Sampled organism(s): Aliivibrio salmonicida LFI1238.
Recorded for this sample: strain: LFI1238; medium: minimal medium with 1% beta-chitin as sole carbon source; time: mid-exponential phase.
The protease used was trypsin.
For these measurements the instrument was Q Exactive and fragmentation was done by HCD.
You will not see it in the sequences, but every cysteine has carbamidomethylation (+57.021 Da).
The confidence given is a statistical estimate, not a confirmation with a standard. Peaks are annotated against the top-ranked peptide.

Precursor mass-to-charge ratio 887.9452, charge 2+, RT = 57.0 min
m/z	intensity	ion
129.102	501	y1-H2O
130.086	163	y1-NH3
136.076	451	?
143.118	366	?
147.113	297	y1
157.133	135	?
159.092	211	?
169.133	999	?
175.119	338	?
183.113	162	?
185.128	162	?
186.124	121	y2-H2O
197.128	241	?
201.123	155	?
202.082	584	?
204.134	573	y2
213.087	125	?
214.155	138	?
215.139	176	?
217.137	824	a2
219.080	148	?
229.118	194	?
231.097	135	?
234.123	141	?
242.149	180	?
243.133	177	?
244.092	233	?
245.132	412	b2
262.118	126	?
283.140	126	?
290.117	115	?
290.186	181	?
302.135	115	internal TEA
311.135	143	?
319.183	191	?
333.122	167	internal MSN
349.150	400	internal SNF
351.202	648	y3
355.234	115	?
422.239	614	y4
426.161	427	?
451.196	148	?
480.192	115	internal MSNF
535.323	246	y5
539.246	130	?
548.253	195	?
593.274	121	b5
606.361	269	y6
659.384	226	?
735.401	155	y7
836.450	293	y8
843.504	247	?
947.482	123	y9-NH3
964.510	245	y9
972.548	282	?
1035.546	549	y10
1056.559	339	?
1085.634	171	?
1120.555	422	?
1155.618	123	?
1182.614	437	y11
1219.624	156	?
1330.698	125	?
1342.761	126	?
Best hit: LMSNFFAQTEALAFGK [high]
PTMs: none
Molecular formula: C82H123N19O23S
Calculated mass: 1773.8760 Da
Error: -0.1 ppm
Matched intensity: 44%
Cleavages seen: 12 of 15
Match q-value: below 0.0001
Protein match: Glucose-6-phosphate isomerase (pgi, B6ELK8)
Measured neutral mass: 1773.876 Da
Residues whose order the peaks leave open: L1-M2, S3-F5